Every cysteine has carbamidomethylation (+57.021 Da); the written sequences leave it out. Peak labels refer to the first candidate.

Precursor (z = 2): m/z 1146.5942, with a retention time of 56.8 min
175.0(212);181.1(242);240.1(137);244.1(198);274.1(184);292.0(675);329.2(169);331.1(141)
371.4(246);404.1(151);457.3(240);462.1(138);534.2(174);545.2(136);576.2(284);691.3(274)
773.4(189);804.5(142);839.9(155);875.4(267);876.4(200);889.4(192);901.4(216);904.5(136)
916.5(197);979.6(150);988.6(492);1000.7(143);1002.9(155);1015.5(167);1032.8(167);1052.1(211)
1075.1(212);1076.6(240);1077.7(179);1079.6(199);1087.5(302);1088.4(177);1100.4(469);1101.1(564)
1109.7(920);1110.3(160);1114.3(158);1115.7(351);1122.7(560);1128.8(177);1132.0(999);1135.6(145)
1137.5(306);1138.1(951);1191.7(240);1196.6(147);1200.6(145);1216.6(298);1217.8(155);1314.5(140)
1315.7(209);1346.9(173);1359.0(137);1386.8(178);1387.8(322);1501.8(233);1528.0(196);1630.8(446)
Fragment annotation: {"y1": 175.0, "y2 or b2-H2O": 274.1, "b2": 292.0, "y4": 462.1, "b4": 534.2, "y5": 576.2, "y6": 691.3, "b6-H2O": 773.4, "y7": 804.5, "y8": 875.4, "b7-NH3": 889.4, "y9": 988.6, "b9": 1076.6, "b9 M+1": 1077.7, "y10": 1087.5, "y10 M+1": 1088.4, "precursor-H2O++": 1137.5, "y11": 1216.6, "y11 M+1": 1217.8, "y12": 1315.7, "y13": 1386.8, "y14": 1501.8, "y15": 1630.8}
Leading candidate: YQLEKEDAVEVLAIDNTSVR
Reliability: very strong, 99%
PTMs: none
Calculated monoisotopic mass: 2291.1645 Da
Precursor error: +4.1 ppm
Matched intensity: 35%
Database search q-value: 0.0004
Species: Homo sapiens
Precursor neutral mass: 2291.174 Da
Residues whose order the peaks leave open: Y1-Q2, L3-E4, T17-V19

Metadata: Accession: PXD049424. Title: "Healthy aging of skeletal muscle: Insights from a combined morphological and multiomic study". This one is from Homo sapiens. Label-free proteomic profiling of healthy human skeletal muscle biopsies from two groups, to describe molecular differences in muscle under physiological conditions. The proteomes of the two groups were compared as part of a combined morphological, transcriptomic and proteomic study. Recorded for this sample: material: skeletal muscle biopsy; clinical group: healthy (no neuromuscular disorder); extract: whole tissue protein lysate, tryptic digest. The protease here was trypsin. Peptides were fragmented with HCD and the spectra were recorded on Orbitrap Fusion Lumos. Expect fragment mass errors of up to 0.5 m/z.